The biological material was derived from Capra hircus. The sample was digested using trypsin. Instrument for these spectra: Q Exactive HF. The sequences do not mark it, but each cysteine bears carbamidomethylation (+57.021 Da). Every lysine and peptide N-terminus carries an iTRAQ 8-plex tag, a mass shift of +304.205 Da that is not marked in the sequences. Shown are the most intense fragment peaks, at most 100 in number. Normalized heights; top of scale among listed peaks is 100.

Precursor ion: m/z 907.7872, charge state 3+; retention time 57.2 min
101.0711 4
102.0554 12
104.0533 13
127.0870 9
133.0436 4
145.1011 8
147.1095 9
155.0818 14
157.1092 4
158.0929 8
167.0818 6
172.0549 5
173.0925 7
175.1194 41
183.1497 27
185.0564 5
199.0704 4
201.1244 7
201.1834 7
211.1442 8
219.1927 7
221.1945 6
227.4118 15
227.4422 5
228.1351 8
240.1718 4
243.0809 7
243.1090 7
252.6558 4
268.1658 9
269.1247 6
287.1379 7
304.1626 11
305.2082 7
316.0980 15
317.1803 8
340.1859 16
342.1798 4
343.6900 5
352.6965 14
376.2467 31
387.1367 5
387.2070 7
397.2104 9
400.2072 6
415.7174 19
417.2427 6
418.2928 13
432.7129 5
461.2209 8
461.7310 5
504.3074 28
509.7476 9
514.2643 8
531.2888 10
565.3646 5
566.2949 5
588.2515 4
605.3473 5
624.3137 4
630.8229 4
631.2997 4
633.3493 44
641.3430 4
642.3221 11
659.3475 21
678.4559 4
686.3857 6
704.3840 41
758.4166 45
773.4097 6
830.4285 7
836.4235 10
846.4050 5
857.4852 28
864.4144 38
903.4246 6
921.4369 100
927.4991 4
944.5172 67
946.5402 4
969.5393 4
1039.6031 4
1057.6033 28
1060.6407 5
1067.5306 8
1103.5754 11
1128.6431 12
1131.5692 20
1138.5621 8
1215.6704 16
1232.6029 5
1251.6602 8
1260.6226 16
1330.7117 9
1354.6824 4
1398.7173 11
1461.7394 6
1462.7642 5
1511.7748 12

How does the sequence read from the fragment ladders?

In neutral form, the 3+ precursor at m/z 907.7872 has a mass of 2720.340 Da.

The y series goes from the C-terminus, and its starting value is water plus a proton (19.018):
y1 175.1194: +156.1016 = R
y2 304.1626: +129.0432 = E
y3 417.2427: +113.0801 = L/I
y4 531.2888: +114.0461 = N
y5 659.3475: +128.0587 = Q
y6 758.4166: +99.0691 = V
y7 857.4852: +99.0686 = V
y8 944.5172: +87.0320 = S
y9 1057.6033: +113.0861 = L/I
y10 1128.6431: +71.0398 = A
y11 1215.6704: +87.0273 = S
y12 1330.7117: +115.0413 = D
y13 1461.7394: +131.0277 = M
MH+ - last y ion: 1259.61 = a gap, not read here

b ions read from the N-terminal end; the starting point is a proton (1.007):
b1 376.2467: +375.2394 = A with the terminal +304.21
b2 504.3074: +128.0607 = Q
b3 633.3493: +129.0419 = E
b4 704.3840: +71.0347 = A
b5 864.4144: +160.0304 = C(+57.02)
b6 921.4369: +57.0225 = G
b8 1131.5692: +210.1323 = a gap consistent with L/I + P
b9 1260.6226: +129.0534 = E

So far the sequence reads AQEACG(210.1323 Da)EMDSALSVVQNLER, with masses in place of the unread parts. L stands for leucine or isoleucine, which have the same mass.

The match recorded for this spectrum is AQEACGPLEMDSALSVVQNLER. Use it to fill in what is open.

The gap of 210.1323 is PL, calculated 210.137.
Calculated mass 2720.342 Da; observed 2720.340 Da.

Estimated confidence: 99%
Matched peaks:
| m/z | ion |
|---|---|
| 175.12 | y1 |
| 304.16 | y2 |
| 417.24 | y3 |
| 531.29 | y4 |
| 659.35 | y5 |
| 758.42 | y6 |
| 857.49 | y7 |
| 944.52 | y8 |
| 1057.60 | y9 |
| 1128.64 | y10 |
| 1215.67 | y11 |
| 1330.71 | y12 |
| 1461.74 | y13 |
| 376.25 | b1 |
| 504.31 | b2 |
| 633.35 | b3 |
| 704.38 | b4 |
| 864.41 | b5 |
| 921.44 | b6 |
| 1131.57 | b8 |
| 1260.62 | b9 |
| 157.11 | y1-H2O |
| 158.09 | y1-NH3 |
| 287.14 | y2-NH3 |
| 514.26 | y4-NH3 |
| 641.34 | y5-H2O |
| 642.32 | y5-NH3 |
| 927.50 | y8-NH3 |
| 1039.60 | y9-H2O |
| 686.39 | b4-H2O |
| 846.41 | b5-H2O |
| 903.42 | b6-H2O |
| 605.35 | a3 |
| 836.42 | a5 |
| 127.09 | int. GP-CO |
| 155.08 | int. GP |
| 183.15 | int. PL-CO |
| 201.12 | int. LS |
| 211.14 | int. PL |
| 228.14 | int. VQ |
| 243.11 | int. QN |
| 268.17 | int. GPL |
| 340.19 | int. PLE |
| 342.18 | int. VQN |
| 397.21 | int. GPLE |
| 101.07 | immonium Q |
| 102.06 | immonium E |
| 104.05 | immonium M |
| 133.04 | immonium C(cam) |